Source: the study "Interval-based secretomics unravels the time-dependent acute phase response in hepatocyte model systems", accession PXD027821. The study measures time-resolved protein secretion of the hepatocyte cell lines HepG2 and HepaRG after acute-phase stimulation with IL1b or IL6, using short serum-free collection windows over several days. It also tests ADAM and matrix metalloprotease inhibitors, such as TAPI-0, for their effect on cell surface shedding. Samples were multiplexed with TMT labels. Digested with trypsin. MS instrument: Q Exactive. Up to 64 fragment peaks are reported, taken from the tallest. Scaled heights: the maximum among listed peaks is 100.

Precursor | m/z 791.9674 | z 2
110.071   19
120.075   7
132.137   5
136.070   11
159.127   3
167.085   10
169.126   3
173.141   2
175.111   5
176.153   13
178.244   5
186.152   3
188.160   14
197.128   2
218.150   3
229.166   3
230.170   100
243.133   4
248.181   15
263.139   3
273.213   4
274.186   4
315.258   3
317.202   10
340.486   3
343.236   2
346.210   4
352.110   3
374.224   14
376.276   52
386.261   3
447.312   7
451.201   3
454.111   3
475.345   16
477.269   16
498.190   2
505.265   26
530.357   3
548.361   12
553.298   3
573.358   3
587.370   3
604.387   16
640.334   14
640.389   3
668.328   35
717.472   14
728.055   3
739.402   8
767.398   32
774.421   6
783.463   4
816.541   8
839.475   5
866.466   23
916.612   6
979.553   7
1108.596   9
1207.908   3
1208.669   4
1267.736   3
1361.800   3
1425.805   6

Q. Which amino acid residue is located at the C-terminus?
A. Lysine, i.e. K.

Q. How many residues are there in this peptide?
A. 10 amino acid residues.

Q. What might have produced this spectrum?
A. (tmt)-SGMYVVIEVK(tmt)
Estimated confidence: 0.99

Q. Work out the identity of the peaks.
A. [(230.170, "cleaved tag"), (243.133, "internal IE"), (263.139, "internal YV"), (317.202, "b1"), (374.224, "b2"), (376.276, "y1"), (451.201, "internal GMYV"), (475.345, "y2"), (477.269, "a3"), (505.265, "b3"), (604.387, "y3"), (640.334, "a4"), (668.328, "b4"), (717.472, "y4"), (739.402, "a5"), (767.398, "b5"), (816.541, "y5"), (866.466, "b6"), (979.553, "b7"), (1108.596, "b8")]

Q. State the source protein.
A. Gamma-glutamylcyclotransferase (GGCT, O75223), residues 102 to 111.

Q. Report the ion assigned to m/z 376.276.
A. At m/z 376.276 the ion is y1, which denotes the last residue (K), charge 1+.

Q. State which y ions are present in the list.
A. y1, y2, y3, y4 and y5.

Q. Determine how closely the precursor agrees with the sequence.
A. The m/z calculates to 791.9676, so the error is -0.2 ppm.